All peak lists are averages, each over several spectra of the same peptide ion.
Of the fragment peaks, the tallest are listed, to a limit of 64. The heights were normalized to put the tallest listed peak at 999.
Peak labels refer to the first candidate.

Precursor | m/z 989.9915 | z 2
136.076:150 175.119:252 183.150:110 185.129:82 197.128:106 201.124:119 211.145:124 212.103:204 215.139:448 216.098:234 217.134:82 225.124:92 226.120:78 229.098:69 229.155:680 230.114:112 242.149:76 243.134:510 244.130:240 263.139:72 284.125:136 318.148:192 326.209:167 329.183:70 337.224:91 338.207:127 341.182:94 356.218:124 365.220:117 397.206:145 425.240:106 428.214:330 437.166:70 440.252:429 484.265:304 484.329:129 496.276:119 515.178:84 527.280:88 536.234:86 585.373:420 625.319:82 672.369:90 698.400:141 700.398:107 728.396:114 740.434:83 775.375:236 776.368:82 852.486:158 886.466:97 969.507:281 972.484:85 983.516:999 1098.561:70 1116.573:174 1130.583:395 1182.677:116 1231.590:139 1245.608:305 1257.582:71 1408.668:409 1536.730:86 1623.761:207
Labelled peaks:
- y1, 175.119
- y4, 484.329
- y5, 585.373
- y6, 700.398
- y8, 886.466
- y9, 983.516
- y10, 1130.583
- y11, 1245.608
- y12, 1408.668
- y13, 1536.730
- y14, 1623.761
- b2, 243.134
- b3, 356.218
- b2-H2O, 225.124
- b3-H2O, 338.207
- b4-H2O, 425.240
- a2, 215.139
- int(PI-CO), 183.150
- int(LS), 201.124
- int(PI), 211.145
- int(SQ), 216.098
- int(PGD[Methyl]), 284.125
- int(LSQ), 329.183
- imm Y, 136.076
Possible sequences: {"ELLSQYDFPGD[Methyl]DTPIVR": "95%"}
Molecular formula: C89H135N21O30; Matched intensity: 49%; Bonds covered: 12 of 16

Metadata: The sample analysed here came from Escherichia coli. These are HCD spectra.